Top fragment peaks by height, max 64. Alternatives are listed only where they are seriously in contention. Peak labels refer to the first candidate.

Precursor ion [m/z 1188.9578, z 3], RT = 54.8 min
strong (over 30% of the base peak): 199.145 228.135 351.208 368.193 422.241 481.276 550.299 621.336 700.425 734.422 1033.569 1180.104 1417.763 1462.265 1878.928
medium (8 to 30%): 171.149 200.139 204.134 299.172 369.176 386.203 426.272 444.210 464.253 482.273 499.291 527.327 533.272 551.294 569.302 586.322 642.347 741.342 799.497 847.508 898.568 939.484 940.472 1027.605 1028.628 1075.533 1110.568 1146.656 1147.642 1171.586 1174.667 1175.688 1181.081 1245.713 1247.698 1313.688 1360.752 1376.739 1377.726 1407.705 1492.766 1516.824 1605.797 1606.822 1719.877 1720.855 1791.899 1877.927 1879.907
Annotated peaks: y6 (700.43) | y7 (799.50) | y8 (898.57) | y9 (1027.61) | y10 (1174.67) | y11 (1245.71) | y12 (1360.75) | y13 (1417.76) | y14 (1516.82) | y24²⁺ (1313.69) | y27²⁺ (1462.27) | b2 (199.15) | b4 (426.27) | b5 (527.33) | b6 (642.35) | b9 (939.48) | b17 (1878.93) | a2 (171.15) | INTD internal (444.21)
Interpretation: VVINTDPEAPFFKAADYGIVGDAFEVVPTLIEK (confidence 90%)
Modifications: none | Elemental formula: C167H254N36O50 | Mass error: +2.1 ppm | Bonds covered: 15 of 32 | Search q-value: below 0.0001 | Protein match: Electron transfer flavoprotein alpha subunit (Celly_1954, F0RD75) | Position in protein: 281-313 | Order taken from the database: I3-N4, P7-A9, P10-Y17, G18-I19, P28-K33
Apparently also in the isolation window: QVASISANNDETIGELIAQAFGK [z=2] - y2 (204.13) | b2 (228.14) | b3 (299.17) | b4 (386.20) | y4 (422.24) | b5 (499.29) | y5 (550.30) | b6 (586.32) | y6 (621.34) | y7 (734.42) | y8 (847.51) | y10 (1033.57) | y11 (1146.66) | y12 (1247.70) | y13 (1376.74) | y18 (1877.93)

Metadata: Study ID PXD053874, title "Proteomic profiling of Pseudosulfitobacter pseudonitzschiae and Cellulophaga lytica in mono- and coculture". Species in the dataset: Cellulophaga lytica and Pseudosulfitobacter pseudonitzschiae. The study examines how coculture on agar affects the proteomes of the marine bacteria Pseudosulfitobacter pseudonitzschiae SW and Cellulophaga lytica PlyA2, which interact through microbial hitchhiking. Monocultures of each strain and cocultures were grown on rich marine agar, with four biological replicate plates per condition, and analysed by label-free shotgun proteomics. The sample: material: cells from agar colonies; medium: RMAR agar (1.2% agar). Proteins were digested with trypsin. Acquisition details: instrument Orbitrap Exploris 480, fragmentation HCD.